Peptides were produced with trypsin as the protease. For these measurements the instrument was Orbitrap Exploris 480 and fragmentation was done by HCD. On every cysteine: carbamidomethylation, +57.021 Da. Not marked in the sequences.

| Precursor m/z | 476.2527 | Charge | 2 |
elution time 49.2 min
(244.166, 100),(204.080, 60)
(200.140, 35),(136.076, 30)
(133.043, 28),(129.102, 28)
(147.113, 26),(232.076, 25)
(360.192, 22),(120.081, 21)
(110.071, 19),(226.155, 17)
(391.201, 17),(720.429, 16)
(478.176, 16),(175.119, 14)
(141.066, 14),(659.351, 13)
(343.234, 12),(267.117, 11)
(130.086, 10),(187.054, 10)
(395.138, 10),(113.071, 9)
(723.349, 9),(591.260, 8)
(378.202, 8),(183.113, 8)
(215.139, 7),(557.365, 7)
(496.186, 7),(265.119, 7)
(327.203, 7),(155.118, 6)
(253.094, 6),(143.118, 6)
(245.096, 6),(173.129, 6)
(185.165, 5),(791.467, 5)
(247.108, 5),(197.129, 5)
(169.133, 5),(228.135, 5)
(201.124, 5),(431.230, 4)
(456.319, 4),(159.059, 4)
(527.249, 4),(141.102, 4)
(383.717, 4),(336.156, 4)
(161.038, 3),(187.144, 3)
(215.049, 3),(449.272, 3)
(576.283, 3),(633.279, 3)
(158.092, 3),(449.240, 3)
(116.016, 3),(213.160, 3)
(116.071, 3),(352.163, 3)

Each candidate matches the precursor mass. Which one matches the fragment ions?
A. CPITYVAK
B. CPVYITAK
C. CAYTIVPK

CAYTIVPK (C).

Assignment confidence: 99%
Identified fragments: 147.113 y1, 244.166 y2, 343.234 y3, 456.319 y4, 557.365 y5, 720.429 y6, 791.467 y7, 232.076 b2, 395.138 b3, 496.186 b4, 129.102 y1-H2O, 130.086 y1-NH3, 226.155 y2-H2O, 478.176 b4-H2O, 591.260 b5-H2O, 133.043 a1, 204.080 a2, 169.133 internal VP-CO, 185.165 internal IV-CO, 187.144 internal TI-CO, 197.129 internal VP, 213.160 internal IV, 215.139 internal TI, 247.108 internal YT-H2O, 265.119 internal YT, 336.156 internal AYT, 360.192 internal YTI-H2O, 378.202 internal YTI, 449.240 internal AYTI, 136.076 imm. Y